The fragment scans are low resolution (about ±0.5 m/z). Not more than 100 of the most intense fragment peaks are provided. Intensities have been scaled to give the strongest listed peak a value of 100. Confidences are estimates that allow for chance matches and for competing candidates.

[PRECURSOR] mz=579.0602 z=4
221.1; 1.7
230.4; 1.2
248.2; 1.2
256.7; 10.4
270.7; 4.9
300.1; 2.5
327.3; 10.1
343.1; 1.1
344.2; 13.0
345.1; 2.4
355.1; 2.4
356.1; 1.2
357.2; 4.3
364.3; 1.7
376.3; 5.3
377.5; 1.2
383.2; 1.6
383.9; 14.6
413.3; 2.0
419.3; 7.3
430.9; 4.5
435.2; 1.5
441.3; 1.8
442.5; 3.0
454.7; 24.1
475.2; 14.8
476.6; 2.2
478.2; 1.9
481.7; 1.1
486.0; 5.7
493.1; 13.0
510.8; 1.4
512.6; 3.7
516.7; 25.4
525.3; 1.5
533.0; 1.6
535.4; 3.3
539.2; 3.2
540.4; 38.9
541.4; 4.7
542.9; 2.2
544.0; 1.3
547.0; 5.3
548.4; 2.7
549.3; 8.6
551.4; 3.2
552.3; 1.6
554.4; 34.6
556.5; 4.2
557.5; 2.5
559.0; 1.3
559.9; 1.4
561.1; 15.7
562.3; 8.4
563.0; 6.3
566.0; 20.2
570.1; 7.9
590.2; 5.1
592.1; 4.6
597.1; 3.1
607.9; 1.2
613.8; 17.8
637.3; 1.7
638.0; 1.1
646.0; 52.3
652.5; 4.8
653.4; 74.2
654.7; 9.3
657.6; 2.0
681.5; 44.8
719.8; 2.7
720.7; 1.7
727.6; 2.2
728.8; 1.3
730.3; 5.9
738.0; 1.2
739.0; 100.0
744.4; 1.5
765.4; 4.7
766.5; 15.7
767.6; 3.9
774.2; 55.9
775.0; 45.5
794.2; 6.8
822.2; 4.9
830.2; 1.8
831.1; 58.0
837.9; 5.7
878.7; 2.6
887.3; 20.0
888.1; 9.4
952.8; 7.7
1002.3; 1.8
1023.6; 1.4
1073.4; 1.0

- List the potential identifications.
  {"(+229.16)-NPVILADAC(+57.02)C(+57.02)SRHDVK(+229.16)": "very strong"}

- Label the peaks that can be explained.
  b(4)^2+ at 327.3, b(1) at 344.2, y(1) at 376.3, b(5)^2+ at 383.9, y(9)^3+ at 454.7, y(2) at 475.2, y(10)^3+ at 493.1, y(11)^3+ at 516.7, b(3) at 540.4, b(3) isotope at 541.4, y(12)^3+ at 554.4, y(7)^2+ at 566.0, b(14)^3+ at 613.8, y(8)^2+ at 646.0, b(4) at 653.4, y(9)^2+ at 681.5, y(4) at 727.6, y(10)^2+ at 739.0, b(5) at 766.5, b(5) isotope at 767.6, y(11)^2+ at 774.2, y(12)^2+ at 831.1, y(13)^2+ at 887.3

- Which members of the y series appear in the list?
  y1, y2, y4, y7, y8, y9, y10, y11, y12 and y13.